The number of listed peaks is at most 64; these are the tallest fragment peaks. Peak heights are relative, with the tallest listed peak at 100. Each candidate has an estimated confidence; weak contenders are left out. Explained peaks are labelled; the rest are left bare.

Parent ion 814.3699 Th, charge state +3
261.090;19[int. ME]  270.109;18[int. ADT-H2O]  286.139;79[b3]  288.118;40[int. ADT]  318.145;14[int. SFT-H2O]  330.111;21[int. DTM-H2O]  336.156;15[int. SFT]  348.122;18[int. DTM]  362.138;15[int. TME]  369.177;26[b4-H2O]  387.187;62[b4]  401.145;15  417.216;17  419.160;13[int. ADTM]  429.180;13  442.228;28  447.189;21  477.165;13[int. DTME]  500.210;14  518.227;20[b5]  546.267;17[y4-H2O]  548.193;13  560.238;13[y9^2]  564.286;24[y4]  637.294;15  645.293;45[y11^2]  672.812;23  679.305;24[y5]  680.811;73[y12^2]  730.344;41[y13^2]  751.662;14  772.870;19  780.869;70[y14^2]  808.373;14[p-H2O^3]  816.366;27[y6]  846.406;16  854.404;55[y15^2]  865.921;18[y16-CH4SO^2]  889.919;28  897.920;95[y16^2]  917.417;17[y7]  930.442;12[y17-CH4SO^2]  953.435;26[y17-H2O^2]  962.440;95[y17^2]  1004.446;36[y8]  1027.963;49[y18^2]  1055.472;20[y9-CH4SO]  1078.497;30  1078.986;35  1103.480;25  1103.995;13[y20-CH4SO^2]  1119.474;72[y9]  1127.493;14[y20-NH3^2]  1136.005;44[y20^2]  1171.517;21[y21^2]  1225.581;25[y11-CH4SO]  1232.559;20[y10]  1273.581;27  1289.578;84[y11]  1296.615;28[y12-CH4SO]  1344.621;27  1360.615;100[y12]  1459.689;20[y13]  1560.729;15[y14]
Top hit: VADTMESFTVAGIDSTHDEM[Oxidation]LR
Confidence in the match: 99%
Next best: none close
Molecular formula: C101H161N27O39S2
Calculated mass: 2440.0886 Da
Intensity explained: 81%
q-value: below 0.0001
Neutral mass: 2440.088 Da

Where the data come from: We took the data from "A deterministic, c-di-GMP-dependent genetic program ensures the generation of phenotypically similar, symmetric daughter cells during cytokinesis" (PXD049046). The origin of the sample is Myxococcus xanthus. Protein digestion was performed with trypsin. Spectra were acquired by HCD fragmentation; the instrument was Orbitrap Exploris 480.